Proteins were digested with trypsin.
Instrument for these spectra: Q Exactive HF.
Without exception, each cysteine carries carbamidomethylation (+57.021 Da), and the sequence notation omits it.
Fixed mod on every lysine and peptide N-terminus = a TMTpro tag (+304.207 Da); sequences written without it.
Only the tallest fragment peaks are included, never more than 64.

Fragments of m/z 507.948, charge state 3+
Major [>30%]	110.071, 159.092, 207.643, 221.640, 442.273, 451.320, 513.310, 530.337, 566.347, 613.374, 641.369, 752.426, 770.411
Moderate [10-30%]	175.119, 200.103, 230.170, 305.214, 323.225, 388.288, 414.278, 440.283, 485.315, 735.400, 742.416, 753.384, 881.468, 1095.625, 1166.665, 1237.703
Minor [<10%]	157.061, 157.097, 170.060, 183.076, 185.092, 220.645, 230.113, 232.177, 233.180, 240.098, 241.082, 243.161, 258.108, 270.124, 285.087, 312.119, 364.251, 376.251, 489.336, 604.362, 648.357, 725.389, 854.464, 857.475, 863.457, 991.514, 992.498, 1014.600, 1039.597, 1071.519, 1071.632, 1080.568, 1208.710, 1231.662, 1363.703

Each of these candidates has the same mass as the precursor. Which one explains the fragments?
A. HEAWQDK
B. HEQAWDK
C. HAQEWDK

Selected: C, HAQEWDK. How many b and y ions does each candidate match? 6 for A, 8 for B and 11 for C.

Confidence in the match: confident, 99%
Fragment assignments: 110.071 -> immonium H, 159.092 -> immonium W, 200.103 -> int(AQ), 221.640 -> b1++, 230.113 -> int(QE-CO), 240.098 -> int(QE-H2O), 258.108 -> int(QE), 305.214 -> cleaved tag, 414.278 -> a1, 442.273 -> b1, 451.320 -> y1, 485.315 -> a2, 513.310 -> b2, 566.347 -> y2, 613.374 -> a3, 641.369 -> b3, 735.400 -> y3-NH3, 742.416 -> a4, 752.426 -> y3, 753.384 -> b4-NH3, 770.411 -> b4, 863.457 -> y4-H2O, 881.468 -> y4, 991.514 -> y5-H2O, 992.498 -> y5-NH3, 1071.519 -> b6, 1080.568 -> y6